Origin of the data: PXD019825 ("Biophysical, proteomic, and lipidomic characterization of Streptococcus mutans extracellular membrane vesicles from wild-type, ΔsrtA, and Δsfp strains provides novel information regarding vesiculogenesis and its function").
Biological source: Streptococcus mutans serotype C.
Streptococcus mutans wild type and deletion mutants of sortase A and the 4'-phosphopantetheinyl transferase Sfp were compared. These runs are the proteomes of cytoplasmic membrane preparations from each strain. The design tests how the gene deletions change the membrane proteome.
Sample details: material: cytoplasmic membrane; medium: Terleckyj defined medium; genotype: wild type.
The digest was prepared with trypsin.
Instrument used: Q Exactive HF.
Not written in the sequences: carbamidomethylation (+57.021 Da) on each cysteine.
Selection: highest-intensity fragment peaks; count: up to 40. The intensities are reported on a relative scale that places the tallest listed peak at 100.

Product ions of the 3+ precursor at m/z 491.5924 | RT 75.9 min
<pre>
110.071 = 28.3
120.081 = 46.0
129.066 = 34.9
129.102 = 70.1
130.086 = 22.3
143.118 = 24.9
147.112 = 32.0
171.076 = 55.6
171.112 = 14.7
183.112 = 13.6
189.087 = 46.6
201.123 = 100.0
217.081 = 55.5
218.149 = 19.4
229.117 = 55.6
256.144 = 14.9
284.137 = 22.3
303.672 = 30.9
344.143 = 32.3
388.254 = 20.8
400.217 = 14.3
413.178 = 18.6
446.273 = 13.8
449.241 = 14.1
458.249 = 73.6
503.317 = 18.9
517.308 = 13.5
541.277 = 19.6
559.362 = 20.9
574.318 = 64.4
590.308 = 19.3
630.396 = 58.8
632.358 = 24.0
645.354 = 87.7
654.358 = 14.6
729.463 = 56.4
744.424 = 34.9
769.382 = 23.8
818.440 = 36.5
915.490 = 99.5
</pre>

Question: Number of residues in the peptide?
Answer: Its length is 12 residues.

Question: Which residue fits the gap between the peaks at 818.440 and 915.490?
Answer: With a residue mass of 97.053, proline (P) matches the gap of 97.050.

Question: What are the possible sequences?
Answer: TDIDLPWEKLDK - 0.99

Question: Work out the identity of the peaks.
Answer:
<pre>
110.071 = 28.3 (?)
120.081 = 46.0 (?)
129.066 = 34.9 (?)
129.102 = 70.1 (y1-H2O)
130.086 = 22.3 (y1-NH3)
143.118 = 24.9 (?)
147.112 = 32.0 (y1)
171.076 = 55.6 (?)
171.112 = 14.7 (?)
183.112 = 13.6 (?)
189.087 = 46.6 (a2)
201.123 = 100.0 (?)
217.081 = 55.5 (b2)
218.149 = 19.4 (?)
229.117 = 55.6 (?)
256.144 = 14.9 (?)
284.137 = 22.3 (?)
303.672 = 30.9 (?)
344.143 = 32.3 (internal DID)
388.254 = 20.8 (?)
400.217 = 14.3 (?)
413.178 = 18.6 (internal PWE)
446.273 = 13.8 (?)
449.241 = 14.1 (y7-H2O++)
458.249 = 73.6 (y7++)
503.317 = 18.9 (y4)
517.308 = 13.5 (?)
541.277 = 19.6 (internal PWEK)
559.362 = 20.9 (?)
574.318 = 64.4 (?)
590.308 = 19.3 (?)
630.396 = 58.8 (?)
632.358 = 24.0 (y5)
645.354 = 87.7 (?)
654.358 = 14.6 (internal PWEKL)
729.463 = 56.4 (?)
744.424 = 34.9 (?)
769.382 = 23.8 (internal PWEKLD)
818.440 = 36.5 (y6)
915.490 = 99.5 (y7)
</pre>
Apparently also in the isolation window: KFGIIAVVAGEGLAK/3 at m/z 491.63, with 218.149 -> y2 | 388.254 -> y4 | 446.273 -> b4 | 559.362 -> b5 | 574.318 -> y6 | 630.396 -> b6 | 645.354 -> y7 | 729.463 -> b7 | 744.424 -> y8